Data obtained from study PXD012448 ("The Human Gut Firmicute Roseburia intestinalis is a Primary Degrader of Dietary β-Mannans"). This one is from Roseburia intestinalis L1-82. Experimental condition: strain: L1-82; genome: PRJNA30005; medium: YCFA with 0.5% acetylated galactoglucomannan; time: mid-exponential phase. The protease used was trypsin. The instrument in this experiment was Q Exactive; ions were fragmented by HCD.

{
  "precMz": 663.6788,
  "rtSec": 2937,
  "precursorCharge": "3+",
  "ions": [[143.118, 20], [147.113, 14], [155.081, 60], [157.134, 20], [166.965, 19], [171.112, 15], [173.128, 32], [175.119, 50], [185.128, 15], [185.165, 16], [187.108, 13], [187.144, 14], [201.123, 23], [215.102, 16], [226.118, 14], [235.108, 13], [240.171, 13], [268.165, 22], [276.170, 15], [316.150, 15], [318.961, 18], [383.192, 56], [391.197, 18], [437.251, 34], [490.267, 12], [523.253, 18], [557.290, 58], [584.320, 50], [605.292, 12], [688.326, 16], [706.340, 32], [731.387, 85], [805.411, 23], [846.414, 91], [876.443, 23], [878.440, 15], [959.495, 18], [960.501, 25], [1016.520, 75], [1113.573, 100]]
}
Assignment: FKDVDTVAPGLDFFYVR
Reliability: 99%
Modifications: none | Chemical formula: C95H137N21O26 | Monoisotopic mass: 1988.0044 Da | Precursor error: +5.1 ppm | Explained intensity: 85% | Bond coverage: 14 of 16 | Protein match: SH3 domain protein (RIL182_01722, C7GCC0) | Location: 165-181 | Protein's organism: Roseburia intestinalis
Interpreted peaks:
175.119: y1 +R
437.251: y3 +YV
584.320: y4 +F
731.387: y5 +F
846.414: y6 +D
959.495: y7 +L
1016.520: y8 +G
1113.573: y9 +P
557.290: y9²⁺
276.170: b2 +FK
391.197: b3 +D
490.267: b4 +V
605.292: b5 +D
706.340: b6 +T
805.411: b7 +V
876.443: b8 +A
688.326: b6-H2O
143.118: internal VA-CO
155.081: internal PG
171.112: internal VA
173.128: internal TV-CO
187.108: internal DV-CO
201.123: internal TV
215.102: internal DV
226.118: internal APG
268.165: internal VAP
316.150: internal VDT
383.192: internal PGLD
523.253: internal LDFF